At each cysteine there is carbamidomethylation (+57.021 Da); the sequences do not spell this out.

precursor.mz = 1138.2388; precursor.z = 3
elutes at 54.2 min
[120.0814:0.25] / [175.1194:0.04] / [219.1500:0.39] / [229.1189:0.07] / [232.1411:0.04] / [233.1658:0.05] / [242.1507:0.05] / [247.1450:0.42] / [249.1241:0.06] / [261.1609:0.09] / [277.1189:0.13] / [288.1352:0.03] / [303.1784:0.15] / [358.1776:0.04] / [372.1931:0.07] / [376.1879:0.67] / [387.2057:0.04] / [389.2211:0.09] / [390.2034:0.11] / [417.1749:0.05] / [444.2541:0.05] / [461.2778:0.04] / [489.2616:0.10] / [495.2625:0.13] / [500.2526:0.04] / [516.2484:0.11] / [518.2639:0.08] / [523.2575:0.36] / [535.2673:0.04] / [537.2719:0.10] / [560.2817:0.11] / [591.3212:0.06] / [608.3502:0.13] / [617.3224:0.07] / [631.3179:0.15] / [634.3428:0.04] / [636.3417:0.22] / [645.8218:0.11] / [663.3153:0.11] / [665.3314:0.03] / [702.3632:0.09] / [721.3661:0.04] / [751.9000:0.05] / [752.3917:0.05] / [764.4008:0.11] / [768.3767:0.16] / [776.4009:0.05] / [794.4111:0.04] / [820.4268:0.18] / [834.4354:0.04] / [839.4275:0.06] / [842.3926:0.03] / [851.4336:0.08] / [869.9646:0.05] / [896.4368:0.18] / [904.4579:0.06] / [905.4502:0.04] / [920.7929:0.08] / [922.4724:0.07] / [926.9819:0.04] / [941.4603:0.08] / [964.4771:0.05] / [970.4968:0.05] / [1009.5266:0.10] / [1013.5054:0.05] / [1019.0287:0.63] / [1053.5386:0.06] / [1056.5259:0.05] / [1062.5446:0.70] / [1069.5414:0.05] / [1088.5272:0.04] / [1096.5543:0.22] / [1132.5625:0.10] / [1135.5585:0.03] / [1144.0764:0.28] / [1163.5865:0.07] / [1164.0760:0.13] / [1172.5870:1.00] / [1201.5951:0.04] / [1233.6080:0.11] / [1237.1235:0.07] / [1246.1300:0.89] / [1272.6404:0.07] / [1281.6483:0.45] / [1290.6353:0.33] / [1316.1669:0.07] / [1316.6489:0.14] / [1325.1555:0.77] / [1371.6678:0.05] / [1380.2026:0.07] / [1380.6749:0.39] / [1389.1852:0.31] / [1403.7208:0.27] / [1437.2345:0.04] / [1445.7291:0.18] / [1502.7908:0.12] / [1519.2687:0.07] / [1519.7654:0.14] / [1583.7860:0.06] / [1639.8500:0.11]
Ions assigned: 1172.5870 y(24)++, 1246.1300 y(25)++, 1325.1555 y(27)++, 1062.5446 y(22)++, 376.1879 b(3)+, 1019.0287 y(21)++, 1281.6483 y(26)++, 247.1450 b(2)+, 1380.6749 y(28)-NH3++, 219.1500 a(2)+, 523.2575 b(4)+, 1290.6353 y(14)+, 1389.1852 y(28)++, 1144.0764 y(23)++, 1403.7208 y(15)+, 120.0814 immonium F, 636.3417 b(5)+, 1096.5543 y(12)+, 820.4268 y(17)++, 896.4368 y(10)+, 1445.7291 y(29)++, 768.3767 y(8)+, 303.1784 y(3)+, 631.3179 y(7)+, 1519.7654 y(30)++ 13C, 1316.6489 y(27)-NH3++, 277.1189 int(EF), 495.2625 a(4)+, 608.3502 a(5)+, 1164.0760 y(24)-NH3++, 1502.7908 y(16)+, 560.2817 y(6)+, 390.2034 int(EFL), 1233.6080 y(13)+, 1639.8500 y(17)+, 764.4008 b(6)+, 645.8218 y(14)++, 1009.5266 y(11)+, 1132.5625 prec-NH3+++, 261.1609 int(FL), 702.3632 y(15)++, 389.2211 int(FLQ), 851.4336 b(7)+, 518.2639 int(EFLQ), 372.1931 int(EFL-H2O), 1163.5865 y(24)-H2O++, 922.4724 b(8)+, 229.1189 int(VE), 1237.1235 y(25)-H2O++, 1519.2687 y(30)++, 1583.7860 y(31)++, 249.1241 int(EF-CO), 904.4579 b(8)-H2O+, 242.1507 int(LQ), 869.9646 y(18)++, 751.9000 y(16)++, 1069.5414 b(9)+, 233.1658 int(FL-CO), 970.4968 y(20)++, 232.1411 y(2)+, 905.4502 b(8)-NH3+, 175.1194 y(1)+, 535.2673 int(PSNVH), 926.9819 y(19)++, 358.1776 b(3)-H2O+, 1135.5585 y(23)-NH3++
Leading candidate: FVEFLQSAFGYSPSNVHVIGHSLGAHAAGEAGR
Confidence: confident
Mods: none; Molecular formula: C154H226N44O45; Calculated mass: 3411.6749 Da; Error: +5.8 ppm; Intensity explained: 87%; Protein: Pancreatic triacylglycerol lipase (PNLIP, P16233); Residues: 148-180; Neutral mass: 3411.695 Da; Order not fixed by the main ion series: F1-V2, G24-A25, A28-E30

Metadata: The biological source of the sample is Homo sapiens. MS2 fragmentation method: HCD.